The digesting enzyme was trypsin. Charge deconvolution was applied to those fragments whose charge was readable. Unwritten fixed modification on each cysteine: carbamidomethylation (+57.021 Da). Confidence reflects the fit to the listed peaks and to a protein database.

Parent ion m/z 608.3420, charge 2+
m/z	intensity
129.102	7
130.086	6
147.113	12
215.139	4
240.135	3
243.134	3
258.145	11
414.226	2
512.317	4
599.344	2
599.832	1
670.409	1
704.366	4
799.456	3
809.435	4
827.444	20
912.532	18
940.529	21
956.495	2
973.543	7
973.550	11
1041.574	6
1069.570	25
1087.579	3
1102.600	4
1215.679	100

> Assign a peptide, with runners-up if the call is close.
1. IELRPMSIEK (99%)

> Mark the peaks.
147.113 y1 | 704.366 y6 | 973.550 y8 | 1102.600 y9 | 243.134 b2 | 512.317 b4 | 827.444 b7 | 414.226 b7(2+) | 940.529 b8 | 1069.570 b9 | 129.102 y1-H2O | 130.086 y1-NH3 | 258.145 y2-H2O | 809.435 b7-H2O | 215.139 a2 | 799.456 a7 | 912.532 a8 | 1041.574 a9 | 599.832 prec-NH3(2+) | 1215.679 prec